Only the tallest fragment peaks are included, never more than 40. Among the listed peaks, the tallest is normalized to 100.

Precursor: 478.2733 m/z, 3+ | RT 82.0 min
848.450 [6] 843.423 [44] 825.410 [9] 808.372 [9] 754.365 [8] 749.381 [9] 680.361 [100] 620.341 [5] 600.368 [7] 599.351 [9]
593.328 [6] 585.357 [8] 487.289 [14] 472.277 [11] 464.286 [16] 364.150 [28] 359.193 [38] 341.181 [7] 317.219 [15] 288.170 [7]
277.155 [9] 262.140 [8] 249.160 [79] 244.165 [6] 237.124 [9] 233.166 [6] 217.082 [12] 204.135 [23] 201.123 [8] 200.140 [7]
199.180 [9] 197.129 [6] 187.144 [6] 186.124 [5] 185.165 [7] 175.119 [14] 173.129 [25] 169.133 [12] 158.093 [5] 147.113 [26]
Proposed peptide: KVGYTAEVLLPDK
Confidence: very high
Mods: none; Calculated mass: 1431.7973 Da; Matched intensity: 19%; Bonds covered: 7 of 12; Order taken from the database: K1-A6
Fragment assignments: 147.113 is y1, 262.140 is y2, 359.193 is y3, 472.277 is y4, 585.357 is y5, 620.341 is b6, 749.381 is b7, 848.450 is b8, 341.181 is y3-H2O
Likely also present: LYSEFLGK/2 at m/z 478.76, with 204.135 is y2, 277.155 is b2, 317.219 is y3, 464.286 is y4, 593.328 is y5, 680.361 is y6, 843.423 is y7

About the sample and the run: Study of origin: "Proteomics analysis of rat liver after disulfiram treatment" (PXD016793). The sample material stems from Rattus norvegicus. Sample details: strain: Sprague-Dawley; material: liver; treatment: disulfiram; dose: 100 mg/kg body weight; medium: standard diet; time: 12 weeks. Digestion: trypsin. Spectra were acquired by HCD fragmentation; the instrument was Q Exactive.